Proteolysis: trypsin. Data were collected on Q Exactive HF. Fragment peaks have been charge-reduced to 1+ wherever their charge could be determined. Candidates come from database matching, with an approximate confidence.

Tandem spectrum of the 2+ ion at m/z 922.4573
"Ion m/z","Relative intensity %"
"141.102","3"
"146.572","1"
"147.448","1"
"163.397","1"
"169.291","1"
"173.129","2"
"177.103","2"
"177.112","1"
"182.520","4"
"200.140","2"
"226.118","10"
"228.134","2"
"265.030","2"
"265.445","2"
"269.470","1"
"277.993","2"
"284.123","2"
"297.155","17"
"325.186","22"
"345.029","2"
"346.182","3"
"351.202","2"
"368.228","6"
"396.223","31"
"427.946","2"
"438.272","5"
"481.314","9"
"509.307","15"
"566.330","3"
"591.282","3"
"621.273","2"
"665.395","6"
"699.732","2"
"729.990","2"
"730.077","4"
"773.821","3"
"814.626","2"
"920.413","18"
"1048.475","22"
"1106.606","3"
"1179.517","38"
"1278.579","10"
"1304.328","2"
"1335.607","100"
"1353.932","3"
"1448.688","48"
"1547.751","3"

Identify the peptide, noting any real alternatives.
* APQVIGVMQSQNSSAGNR	confident, 99%

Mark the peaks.
y3+ 346.182 | y6+ 591.282 | y9+ 920.413 | y10+ 1048.475 | y11+ 1179.517 | y12+ 1278.579 | y13+ 1335.607 | y14+ 1448.688 | y15+ 1547.751 | b3+ 297.155 | b4+ 396.223 | b5+ 509.307 | b6+ 566.330 | b7+ 665.395 | a2+ 141.102 | a4+ 368.228 | a5+ 481.314 | internal QV-CO 200.140 | internal PQ 226.118 | internal QV 228.134 | internal PQV 325.186 | internal PQVI 438.272

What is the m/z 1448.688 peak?
The annotation at m/z 1448.688 is y14+, which stands for the last 14 residues (IGVMQSQNSSAGNR), charge 1+.

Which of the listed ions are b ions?
b3, b4, b5, b6 and b7.